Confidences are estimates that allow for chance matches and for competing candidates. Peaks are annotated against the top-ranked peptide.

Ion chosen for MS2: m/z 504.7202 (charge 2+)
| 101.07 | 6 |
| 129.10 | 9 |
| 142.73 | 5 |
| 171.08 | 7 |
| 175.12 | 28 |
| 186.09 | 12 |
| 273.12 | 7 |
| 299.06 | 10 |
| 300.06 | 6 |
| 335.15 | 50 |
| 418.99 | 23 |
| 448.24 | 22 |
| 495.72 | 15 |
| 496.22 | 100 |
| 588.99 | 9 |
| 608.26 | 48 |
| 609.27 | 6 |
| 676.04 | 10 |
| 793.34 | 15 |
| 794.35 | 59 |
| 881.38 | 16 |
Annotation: 175.12 = y1; 335.15 = y2; 448.24 = y3; 608.26 = y4; 793.34 = y6; 273.12 = b3; 101.07 = a1; 495.72 = parent-H2O 2+; 496.22 = parent-NH3 2+; 186.09 = int GQ
Sequence: QSGQC(+57.02)IC(+57.02)R [99%]
Modifications: carbamidomethylation on C5 and carbamidomethylation on C7; Chemical formula: C37H65N15O14S2; Calculated monoisotopic mass: 1007.4277 Da; Backbone bonds with an ion: 6 of 7; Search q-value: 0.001; Precursor neutral mass: 1007.426 Da

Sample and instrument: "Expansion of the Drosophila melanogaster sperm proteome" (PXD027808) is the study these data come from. Organism: Drosophila melanogaster. Proteomic analysis of sperm isolated from seminal vesicles of Drosophila melanogaster males to expand the sperm proteome. Sperm came from 7-day-old virgin and mated males, about 300 males pooled per replicate, with two biological replicates per condition planned. Recorded for this sample: strain: w1118; material: sperm from seminal vesicles; time: 7 days old; medium: cornmeal medium. Peptides were produced with trypsin as the protease. Analysis was carried out on Q Exactive.